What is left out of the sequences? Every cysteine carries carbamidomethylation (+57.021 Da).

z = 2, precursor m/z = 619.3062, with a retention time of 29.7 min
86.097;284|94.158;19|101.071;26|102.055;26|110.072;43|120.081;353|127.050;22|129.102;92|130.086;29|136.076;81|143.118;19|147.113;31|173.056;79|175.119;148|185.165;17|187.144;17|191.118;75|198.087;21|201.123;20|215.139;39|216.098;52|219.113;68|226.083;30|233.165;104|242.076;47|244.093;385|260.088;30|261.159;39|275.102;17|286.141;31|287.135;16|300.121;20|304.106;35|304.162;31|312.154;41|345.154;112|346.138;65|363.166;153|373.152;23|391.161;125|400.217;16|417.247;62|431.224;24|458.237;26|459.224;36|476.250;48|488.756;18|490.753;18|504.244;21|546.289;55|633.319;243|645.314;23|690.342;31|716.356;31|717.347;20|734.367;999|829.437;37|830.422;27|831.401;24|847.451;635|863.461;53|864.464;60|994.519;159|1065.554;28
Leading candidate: GDAFITSEIER 99%
Formula: C53H84N14O20 | Error: -0.6 ppm | Share of listed intensity explained: 80% | Backbone bonds with an ion: 9 of 10 | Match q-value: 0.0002 | Protein match: protein disulfide-isomerase (pdam_00007731, A0A3M6V013)
Ion assignments: 175.119 = y1+ | 304.162 = y2+ | 417.247 = y3+ | 546.289 = y4+ | 633.319 = y5+ | 734.367 = y6+ | 847.451 = y7+ | 994.519 = y8+ | 1065.554 = y9+ | 173.056 = b2+ | 244.093 = b3+ | 391.161 = b4+ | 504.244 = b5+ | 287.135 = y2-NH3+ | 400.217 = y3-NH3+ | 716.356 = y6-H2O+ | 717.347 = y6-NH3+ | 829.437 = y7-H2O+ | 830.422 = y7-NH3+ | 488.756 = y8-H2O++ | 226.083 = b3-H2O+ | 373.152 = b4-H2O+ | 216.098 = a3+ | 363.166 = a4+ | 476.250 = a5+ | 187.144 = int IT-CO | 191.118 = int AF-CO | 215.139 = int IT | 219.113 = int AF | 233.165 = int FI-CO | 261.159 = int FI | 86.097 = immonium L/I | 102.055 = immonium E | 120.081 = immonium F

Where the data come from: The material is from Pocillopora acuta. Recorded for this sample: material: whole larvae (pool of 10); time: stage 4 settler. Protease: trypsin. The mass spectrometer used was Q Exactive HF, with HCD as the fragmentation method.